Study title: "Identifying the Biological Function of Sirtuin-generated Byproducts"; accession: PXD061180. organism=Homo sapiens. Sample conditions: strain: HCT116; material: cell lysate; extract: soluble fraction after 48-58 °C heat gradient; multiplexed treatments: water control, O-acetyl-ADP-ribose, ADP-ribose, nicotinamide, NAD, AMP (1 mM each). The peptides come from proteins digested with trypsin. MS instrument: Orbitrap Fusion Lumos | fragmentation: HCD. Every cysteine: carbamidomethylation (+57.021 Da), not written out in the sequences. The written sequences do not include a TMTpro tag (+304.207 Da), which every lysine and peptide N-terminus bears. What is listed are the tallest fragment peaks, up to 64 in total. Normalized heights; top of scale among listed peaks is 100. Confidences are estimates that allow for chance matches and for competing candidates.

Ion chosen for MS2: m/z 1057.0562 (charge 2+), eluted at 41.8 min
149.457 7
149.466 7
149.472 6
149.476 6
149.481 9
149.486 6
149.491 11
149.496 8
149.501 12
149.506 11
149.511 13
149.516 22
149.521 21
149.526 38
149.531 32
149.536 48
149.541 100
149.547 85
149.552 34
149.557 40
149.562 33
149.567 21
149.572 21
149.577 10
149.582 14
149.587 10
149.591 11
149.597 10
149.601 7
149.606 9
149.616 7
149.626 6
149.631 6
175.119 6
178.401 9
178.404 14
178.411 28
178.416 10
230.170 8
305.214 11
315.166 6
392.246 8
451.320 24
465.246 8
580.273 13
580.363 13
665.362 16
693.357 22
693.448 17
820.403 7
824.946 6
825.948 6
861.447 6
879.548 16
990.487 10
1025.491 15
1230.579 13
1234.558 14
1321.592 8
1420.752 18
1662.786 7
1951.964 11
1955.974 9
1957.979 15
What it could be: {"CS[Formyl]LPAEEDSVLEK": "very likely, 90%"}
Formula: C78[13C]14H151N17[15N]4O32S | Share of listed intensity explained: 19% | From protein: Microtubule-associated protein 4 (MAP4, P27816) | Order taken from the database: P4-A5, E7-D8
Peak identities:
* 451.320 = y1 +K
* 580.363 = y2 +E
* 693.448 = y3 +L
* 879.548 = y5 +SV
* 1420.752 = y10
* 465.246 = b1 +C
* 580.273 = b2 +S[Formyl]
* 693.357 = b3 +L
* 861.447 = b5 +PA
* 990.487 = b6 +E
* 1234.558 = b8 +ED
* 1321.592 = b9 +S
* 1662.786 = b12 +VLE
* 665.362 = a3
* 305.214 = whole tag